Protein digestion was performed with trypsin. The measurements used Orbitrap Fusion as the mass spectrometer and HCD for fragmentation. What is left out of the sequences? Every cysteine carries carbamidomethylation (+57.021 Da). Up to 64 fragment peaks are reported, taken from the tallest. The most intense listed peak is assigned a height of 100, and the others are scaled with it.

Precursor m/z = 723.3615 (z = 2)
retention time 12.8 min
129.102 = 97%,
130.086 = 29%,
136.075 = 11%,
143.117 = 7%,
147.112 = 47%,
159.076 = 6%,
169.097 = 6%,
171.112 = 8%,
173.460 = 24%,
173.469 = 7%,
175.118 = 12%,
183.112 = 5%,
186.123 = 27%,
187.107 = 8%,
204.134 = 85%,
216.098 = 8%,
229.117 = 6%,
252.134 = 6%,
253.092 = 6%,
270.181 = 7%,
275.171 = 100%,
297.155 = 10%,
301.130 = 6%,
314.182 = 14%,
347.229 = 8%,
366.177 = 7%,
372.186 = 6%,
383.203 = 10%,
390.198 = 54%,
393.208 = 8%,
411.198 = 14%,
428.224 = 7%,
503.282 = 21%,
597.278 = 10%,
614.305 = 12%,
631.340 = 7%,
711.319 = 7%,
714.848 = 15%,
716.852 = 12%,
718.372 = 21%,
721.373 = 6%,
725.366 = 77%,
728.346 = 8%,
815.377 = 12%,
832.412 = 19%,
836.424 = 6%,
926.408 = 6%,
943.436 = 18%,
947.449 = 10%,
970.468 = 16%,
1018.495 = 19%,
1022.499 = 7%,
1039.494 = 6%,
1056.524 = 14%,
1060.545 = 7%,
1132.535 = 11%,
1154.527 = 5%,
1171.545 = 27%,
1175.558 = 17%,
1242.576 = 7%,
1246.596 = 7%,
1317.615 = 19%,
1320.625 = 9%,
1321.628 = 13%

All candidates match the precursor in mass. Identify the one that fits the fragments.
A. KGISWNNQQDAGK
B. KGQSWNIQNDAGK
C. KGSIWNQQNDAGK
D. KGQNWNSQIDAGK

D, sequence KGQNWNSQIDAGK.

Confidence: 0.99
Assignments: 129.102 = y1-H2O, 130.086 = y1-NH3, 147.112 = y1, 169.097 = b2-NH3, 186.123 = b2, 187.107 = y2-NH3, 204.134 = y2, 216.098 = internal-SQ, 229.117 = internal-ID, 275.171 = y3, 297.155 = b3-NH3, 301.130 = internal-NW, 314.182 = b3, 372.186 = y4-H2O, 390.198 = y4, 411.198 = b4-NH3, 428.224 = b4, 503.282 = y5, 597.278 = b5-NH3, 614.305 = b5, 631.340 = y6, 711.319 = b6-NH3, 714.848 = precursor-NH3²⁺, 718.372 = y7, 728.346 = b6, 815.377 = b7, 832.412 = y8, 926.408 = b8-NH3, 943.436 = b8, 1018.495 = y9, 1039.494 = b9-NH3, 1056.524 = b9, 1132.535 = y10, 1154.527 = b10-NH3, 1171.545 = b10, 1242.576 = b11, 1317.615 = y12